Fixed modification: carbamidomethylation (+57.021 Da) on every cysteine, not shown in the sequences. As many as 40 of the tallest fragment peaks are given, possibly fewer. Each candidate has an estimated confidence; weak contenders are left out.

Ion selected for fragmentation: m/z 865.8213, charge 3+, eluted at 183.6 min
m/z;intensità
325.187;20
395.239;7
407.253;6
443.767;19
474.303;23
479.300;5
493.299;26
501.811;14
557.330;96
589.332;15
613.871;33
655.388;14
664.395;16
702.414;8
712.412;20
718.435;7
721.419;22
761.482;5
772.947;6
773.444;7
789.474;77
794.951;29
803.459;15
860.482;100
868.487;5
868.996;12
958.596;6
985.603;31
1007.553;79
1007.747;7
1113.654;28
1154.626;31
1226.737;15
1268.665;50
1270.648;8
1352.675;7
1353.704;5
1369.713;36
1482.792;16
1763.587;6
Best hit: HLRPTLAPVQLTNFFGTLDSVLR (0.99)
Mods: none; Elemental formula: C119H191N33O32; Theoretical neutral mass: 2594.4333 Da; Error: +3.4 ppm; Intensity explained: 92%; Cleavages seen: 15 of 22; Protein's organism: Homo sapiens; Order taken from the database: H1-R3, P4-L6, S20-R23
Annotation: 474.303 (y4) | 589.332 (y5) | 702.414 (y6) | 803.459 (y7) | 860.482 (y8) | 1007.553 (y9) | 1154.626 (y10) | 1268.665 (y11) | 1369.713 (y12) | 1482.792 (y13) | 407.253 (b3) | 718.435 (b6) | 789.474 (b7) | 395.239 (b7^2) | 443.767 (b8^2) | 985.603 (b9) | 493.299 (b9^2) | 1113.654 (b10) | 557.330 (b10^2) | 1226.737 (b11) | 613.871 (b11^2) | 664.395 (b12^2) | 721.419 (b13^2) | 794.951 (b14^2) | 868.487 (b15^2) | 1352.675 (y12-NH3) | 655.388 (b12-H2O^2) | 712.412 (b13-H2O^2) | 761.482 (a7) | 325.187 (int PVQ)

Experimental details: The sample was taken from Homo sapiens. Experimental condition: run type: fraction series; strain: HEK293; material: cells; dose: 250 µg peptide; fraction: 06. The peptides result from digestion with trypsin. The method of fragmentation was HCD.